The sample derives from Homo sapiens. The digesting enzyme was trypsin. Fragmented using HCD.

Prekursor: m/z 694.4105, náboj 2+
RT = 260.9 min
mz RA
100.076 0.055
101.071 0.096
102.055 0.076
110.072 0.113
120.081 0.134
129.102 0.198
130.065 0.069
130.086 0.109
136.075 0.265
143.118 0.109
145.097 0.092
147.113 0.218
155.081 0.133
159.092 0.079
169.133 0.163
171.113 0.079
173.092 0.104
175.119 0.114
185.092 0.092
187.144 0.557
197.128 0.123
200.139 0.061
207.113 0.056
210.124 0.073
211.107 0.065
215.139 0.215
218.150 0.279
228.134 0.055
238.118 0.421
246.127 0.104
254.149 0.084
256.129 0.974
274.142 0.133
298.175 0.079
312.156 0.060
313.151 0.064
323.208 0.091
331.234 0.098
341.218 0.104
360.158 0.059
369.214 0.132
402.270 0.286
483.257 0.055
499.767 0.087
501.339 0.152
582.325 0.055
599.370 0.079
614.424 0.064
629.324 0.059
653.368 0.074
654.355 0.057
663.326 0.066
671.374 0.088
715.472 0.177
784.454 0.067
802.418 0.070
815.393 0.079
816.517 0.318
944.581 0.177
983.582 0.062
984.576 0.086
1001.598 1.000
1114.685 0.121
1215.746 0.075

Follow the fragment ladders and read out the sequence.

Given a precursor m/z of 694.4105 and a charge of 2+, the neutral mass equals 1386.806 Da.

y series, C-terminal residue first, counted from water plus a proton (19.018):
y1 147.113: +128.095 = K
y2 218.150: +71.037 = A
y3 331.234: +113.084 = L/I
y4 402.270: +71.036 = A
y5 501.339: +99.069 = V
y6 614.424: +113.085 = L/I
y7 715.472: +101.048 = T
y8 816.517: +101.045 = T
y9 944.581: +128.064 = Q
y10 1001.598: +57.017 = G
y11 1114.685: +113.087 = L/I
y12 1215.746: +101.061 = T
MH+ minus the last y ion: 172.07 = maybe A + T, or D + G; order not shown

b series | from N-terminus | start H+ (1.007):
b2 173.092: +172.085 = maybe A + T; order not shown
b3 274.142: +101.050 = T

That gives [172.085]TLGQTTLVALAK; these steps do not settle the rest. Mass does not tell L from I, so L stands for either.

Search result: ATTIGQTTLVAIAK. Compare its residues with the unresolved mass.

172.085: AT, 172.085 by calculation
The whole peptide comes to 1386.808 Da, against 1386.806 measured.

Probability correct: 99%
Fragment annotation:
m/z 101.071: imm Q
m/z 129.102: y_1-H2O
m/z 130.086: y_1-NH3
m/z 143.118: int. IG-CO
m/z 145.097: a_2
m/z 147.113: y_1
m/z 155.081: b_2-H2O
m/z 171.113: int. IG
m/z 173.092: b_2
m/z 187.144: int. TI-CO
m/z 197.128: int. TI-H2O
m/z 200.139: y_2-H2O
m/z 215.139: int. TI
m/z 218.150: y_2
m/z 256.129: b_3-H2O
m/z 274.142: b_3
m/z 331.234: y_3
m/z 369.214: b_4-H2O
m/z 402.270: y_4
m/z 501.339: y_5
m/z 599.370: y_12-H2O^2
m/z 614.424: y_6
m/z 715.472: y_7
m/z 816.517: y_8
m/z 944.581: y_9
m/z 983.582: y_10-H2O
m/z 984.576: y_10-NH3
m/z 1001.598: y_10
m/z 1114.685: y_11
m/z 1215.746: y_12